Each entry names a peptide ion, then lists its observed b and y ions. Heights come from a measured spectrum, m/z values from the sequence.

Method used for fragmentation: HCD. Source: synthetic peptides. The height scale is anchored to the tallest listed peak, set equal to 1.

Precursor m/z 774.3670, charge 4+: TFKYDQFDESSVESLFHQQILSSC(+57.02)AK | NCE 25
147.113|0.01 <y1>,249.123|0.08 <b2>,377.218|0.01 <b3>,465.213|0.05 <y4>,
523.235|0.13 <b8++>,540.282|0.02 <b4>,552.245|0.10 <y5>,582.966|0.02 <y15+++>,
586.298|0.09 <y10++>,587.756|0.10 <b9++>,631.272|0.09 <b10++>,655.309|0.04 <b5>,
659.832|0.24 <y11++>,665.329|0.17 <y6>,716.374|0.11 <y12++>,724.322|0.05 <b12++>,
730.332|0.02 <b18+++>,759.890|0.47 <y13++>,778.413|0.05 <y7>,783.367|0.15 <b6>,
788.844|0.02 <b13++>,824.412|1.00 <y14++>,873.946|0.50 <y15++>,906.471|0.05 <y8>,
917.462|0.51 <y16++>,930.436|0.08 <b7>,949.448|0.11 <y24+++>,960.978|0.44 <y17++>,
962.436|0.02 <b16++>,1025.499|0.19 <y18++>,1034.530|0.05 <y9>,1045.463|0.09 <b8>,
1083.013|0.15 <y19++>,1156.547|0.05 <y20++>,1159.024|0.04 <b19++>,1174.505|0.06 <b9>,
1348.569|0.05 <b11>

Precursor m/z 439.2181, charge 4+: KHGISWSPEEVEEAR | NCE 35
175.119|0.43 <y1>,246.156|0.58 <y2>,262.153|0.01 <b5++>,266.161|0.07 <b2>,
302.158|0.03 <y5++>,323.183|0.02 <b3>,355.193|0.02 <b6++>,375.199|0.56 <y3>,
398.709|0.12 <b7++>,436.267|0.07 <b4>,447.235|0.10 <b8++>,479.727|0.01 <y8++>,
504.241|1.00 <y4>,511.756|0.17 <b9++>,523.299|0.09 <b5>,576.278|0.09 <b10++>,
603.310|0.28 <y5>,709.378|0.09 <b6>,732.352|0.11 <y6>,796.410|0.25 <b7>,
861.395|0.02 <y7>,1022.505|0.06 <b9>,1151.548|0.02 <b10>

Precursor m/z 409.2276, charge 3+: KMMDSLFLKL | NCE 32
132.102|0.18 <y1>,260.197|1.00 <y2>,260.678|0.09 <y4++>,373.281|0.49 <y3>,
391.183|0.23 <b3>,506.210|0.22 <b4>,520.349|0.39 <y4>,593.242|0.37 <b5>,
706.326|0.14 <b6>

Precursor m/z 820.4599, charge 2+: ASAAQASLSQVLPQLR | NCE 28
159.076|0.02 <b2>,175.119|0.05 <y1>,230.114|0.07 <b3>,288.203|0.03 <y2>,
301.151|0.12 <b4>,416.262|0.03 <y3>,429.209|0.09 <b5>,500.246|0.10 <b6>,
513.314|1.00 <y4>,587.278|0.05 <b7>,626.398|0.32 <y5>,670.388|0.02 <y12++>,
700.362|0.05 <b8>,725.467|0.16 <y6>,787.394|0.02 <b9>,853.525|0.13 <y7>,
915.453|0.04 <b10>,940.557|0.41 <y8>,1014.521|0.11 <b11>,1053.641|0.14 <y9>,
1127.605|0.06 <b12>,1140.674|0.33 <y10>,1211.711|0.24 <y11>,1339.769|0.09 <y12>,
1410.806|0.01 <y13>

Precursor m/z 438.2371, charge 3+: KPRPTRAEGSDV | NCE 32
118.086|0.13 <y1>,233.113|0.05 <y2>,382.256|0.04 <b3>,468.772|0.05 <b8++>,
497.283|0.05 <b9++>,540.799|0.10 <b10++>,592.805|0.22 <y11++>,598.313|1.00 <b11++>

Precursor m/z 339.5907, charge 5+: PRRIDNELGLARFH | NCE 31
156.077|0.42 <y1>,175.120|0.01 <b4+++>,205.635|0.07 <b3++>,213.463|0.01 <b5+++>,
230.127|0.01 <y3++>,254.161|0.03 <b2>,262.177|0.01 <b4++>,265.645|0.11 <y4++>,
303.145|0.09 <y2>,319.690|1.00 <b5++>,322.187|0.21 <y5++>,350.698|0.58 <y6++>,
351.193|0.26 <b9+++>,376.712|0.99 <b6++>,407.240|0.02 <y7++>,410.262|0.01 <b3>,
441.233|0.54 <b7++>,459.246|0.08 <y3>,530.283|0.70 <y4>,643.367|0.04 <y5>,
700.389|0.08 <y6>,752.416|0.01 <b6>

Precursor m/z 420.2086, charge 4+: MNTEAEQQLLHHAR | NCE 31
175.119|0.27 <y1>,192.111|0.07 <y3++>,246.091|0.33 <b2>,246.156|0.34 <y2>,
260.641|0.63 <y4++>,317.183|0.27 <y5++>,347.138|0.23 <b3>,373.725|0.29 <y6++>,
383.215|1.00 <y3>,437.754|0.09 <y7++>,476.181|0.16 <b4>,501.783|0.08 <y8++>,
520.274|1.00 <y4>,547.218|0.09 <b5>,566.305|0.07 <y9++>,601.823|0.13 <y10++>,
633.358|0.52 <y5>,666.344|0.04 <y11++>,676.261|0.03 <b6>,746.442|0.23 <y6>,
874.501|0.06 <y7>,1002.559|0.01 <y8>

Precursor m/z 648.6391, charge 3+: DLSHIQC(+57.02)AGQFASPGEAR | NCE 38
175.119|0.36 <y1>,246.156|0.46 <y2>,265.140|0.25 <y5++>,308.656|0.04 <y6++>,
347.680|0.04 <b6++>,417.709|0.03 <y8++>,427.695|0.15 <b7++>,432.220|0.25 <y4>,
453.209|0.46 <b4>,463.213|0.04 <b8++>,529.273|1.00 <y5>,566.293|0.36 <b5>,
616.305|0.91 <y6>,629.288|0.03 <b11++>,687.342|0.87 <y7>,694.352|0.36 <b6>,
834.410|0.64 <y8>,854.383|0.26 <b7>,925.420|0.19 <b8>,982.441|0.14 <b9>,
1019.490|0.08 <y10>,1110.500|0.17 <b10>

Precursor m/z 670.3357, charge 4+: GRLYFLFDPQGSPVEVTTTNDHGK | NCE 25
147.113|0.01 <y1>,204.134|0.01 <y2>,319.176|0.01 <b5++>,341.193|0.02 <y3>,
375.719|0.04 <b6++>,386.683|0.02 <y7++>,437.207|0.03 <y8++>,449.253|0.05 <b7++>,
486.741|0.02 <y9++>,490.277|0.04 <b4>,506.766|0.05 <b8++>,523.922|0.01 <y15+++>,
551.262|0.04 <y10++>,555.293|0.01 <b9++>,556.273|1.00 <y16+++>,570.263|0.02 <y5>,
594.615|0.11 <y17+++>,619.322|0.01 <b10++>,637.346|0.14 <b5>,643.638|0.01 <y18+++>,
647.833|0.01 <b11++>,649.323|0.10 <y12++>,681.332|0.01 <y19+++>,691.349|0.01 <b12++>,
692.839|0.04 <y13++>,721.350|0.17 <y14++>,750.430|0.31 <b6>,772.358|0.05 <y7>,
785.379|0.07 <y15++>,833.905|0.62 <y16++>,873.406|0.07 <y8>,891.419|0.10 <y17++>,
897.498|0.12 <b7>,964.953|0.03 <y18++>,972.474|0.03 <y9>,1012.525|0.42 <b8>,
1101.517|0.02 <y10>,1297.638|0.02 <y12>

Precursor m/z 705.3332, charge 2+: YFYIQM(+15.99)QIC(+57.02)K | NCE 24
147.113|0.11 <y1>,307.143|0.31 <y2>,311.139|0.82 <b2>,412.194|0.05 <y6++>,
420.228|0.08 <y3>,468.736|0.03 <y7++>,474.202|0.55 <b3>,548.286|0.08 <y4>,
550.267|0.55 <y8++>,587.286|0.09 <b4>,623.802|0.16 <y9++>,695.321|0.29 <y5>,
715.345|0.05 <b5>,823.380|0.73 <y6>,862.380|0.03 <b6>,936.464|0.60 <y7>,
990.439|0.06 <b7>,1099.527|1.00 <y8>,1103.523|0.09 <b8>,1246.596|0.06 <y9>,
1263.554|0.04 <b9>

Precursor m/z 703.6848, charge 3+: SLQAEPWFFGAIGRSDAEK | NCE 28
147.113|0.06 <y1>,201.123|0.15 <b2>,276.155|0.01 <y2>,329.182|0.13 <b3>,
347.193|0.05 <y3>,400.219|0.07 <b4>,502.262|0.04 <y10++>,529.262|0.05 <b5>,
575.796|0.05 <y11++>,649.330|0.08 <y12++>,742.370|0.04 <y13++>,762.374|0.06 <y7>,
790.896|1.00 <y14++>,812.394|0.01 <b7>,824.418|0.01 <b15++>,855.418|0.19 <y15++>,
875.458|0.03 <y8>,890.936|0.42 <y16++>,954.966|0.20 <y17++>,981.971|0.02 <b18++>,
1003.517|0.06 <y10>,1150.585|0.06 <y11>,1297.654|0.04 <y12>